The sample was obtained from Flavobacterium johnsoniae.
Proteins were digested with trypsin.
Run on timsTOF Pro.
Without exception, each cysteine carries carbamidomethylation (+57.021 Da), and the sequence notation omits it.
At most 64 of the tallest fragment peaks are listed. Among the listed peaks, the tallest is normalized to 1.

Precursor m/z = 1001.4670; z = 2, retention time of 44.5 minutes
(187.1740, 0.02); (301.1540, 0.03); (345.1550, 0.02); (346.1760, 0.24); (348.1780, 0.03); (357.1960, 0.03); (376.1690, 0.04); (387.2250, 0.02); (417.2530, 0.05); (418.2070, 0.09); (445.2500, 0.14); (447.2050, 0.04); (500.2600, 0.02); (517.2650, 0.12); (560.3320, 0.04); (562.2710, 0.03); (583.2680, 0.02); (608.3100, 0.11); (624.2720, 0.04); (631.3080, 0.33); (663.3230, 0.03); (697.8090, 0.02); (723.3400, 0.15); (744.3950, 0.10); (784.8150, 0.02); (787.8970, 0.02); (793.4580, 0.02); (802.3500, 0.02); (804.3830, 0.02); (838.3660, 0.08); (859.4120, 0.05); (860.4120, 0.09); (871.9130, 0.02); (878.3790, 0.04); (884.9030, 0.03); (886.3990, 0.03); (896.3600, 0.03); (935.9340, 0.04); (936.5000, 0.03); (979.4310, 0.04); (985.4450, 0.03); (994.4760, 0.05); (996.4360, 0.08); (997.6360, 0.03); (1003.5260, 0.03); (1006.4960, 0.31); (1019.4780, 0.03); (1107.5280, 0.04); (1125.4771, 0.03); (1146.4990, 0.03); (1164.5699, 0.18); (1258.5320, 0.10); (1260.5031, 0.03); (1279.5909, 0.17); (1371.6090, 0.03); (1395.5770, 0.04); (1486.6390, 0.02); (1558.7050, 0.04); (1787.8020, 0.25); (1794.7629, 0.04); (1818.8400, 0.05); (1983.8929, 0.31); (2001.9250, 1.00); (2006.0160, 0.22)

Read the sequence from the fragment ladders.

Precursor neutral mass is 2000.919 Da (m/z 1001.4670, charge state 2+).

The y ions, taken from the C-terminus, build up from water plus a proton (19.018):
y? 418.2070: +399.1892 = residues left unassigned
y? 517.2650: +99.0580 = V
y? 631.3080: +114.0430 = N
y? 744.3950: +113.0870 = L/I
y? 859.4120: +115.0170 = D
y? 1006.4960: +147.0840 = F
y? 1107.5280: +101.0320 = T
y? 1279.5909: +172.0629 = possibly D + G (order not shown)
y? 1787.8020: +508.2111 = residues left unassigned
Taking the last y ion from MH+ leaves 214.12 = possibly L/I + T (order not shown)

b series, N-terminal end first, starting from the mass of a proton (1.007):
b? 346.1760: +345.1687 = residues left unassigned
b? 445.2500: +99.0740 = V
b? 608.3100: +163.0600 = Y
b? 723.3400: +115.0300 = D
b? 838.3660: +115.0260 = D
b? 996.4360: +158.0700 = possibly A + S, or G + T (order not shown)
b? 1258.5320: +262.0960 = possibly D + F, or M + M (order not shown)
b? 1371.6090: +113.0770 = L/I

Across the two ladders, b 346.1760 to the complement of y 1787.8020: 131.04 = M
Across the two ladders, b 838.3660 to the complement of y 1107.5280: 57.04 = G

These steps get as far as <214.12>MVYDDGTFDLNV<399.1892>, leaving the gaps open. Each L may be isoleucine.

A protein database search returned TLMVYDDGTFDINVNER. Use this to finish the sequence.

214.12 Da is TL, whose residues add up to 214.132.
399.1892 Da is NER, whose residues add up to 399.187.
The peptide's calculated mass is 2000.915 Da.

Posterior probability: 99%
Annotation:
b3	346.18
a4	417.25
y3	418.21
b4	445.25
y4	517.27
b5	608.31
y5	631.31
y12++	697.81
b6	723.34
y6	744.40
b7	838.37
y7	859.41
b9	996.44
y8	1006.50
y9	1107.53
b10-H2O	1125.48
y10	1164.57
b11	1258.53
y11	1279.59
b12	1371.61
y15	1787.80
precursor	2001.93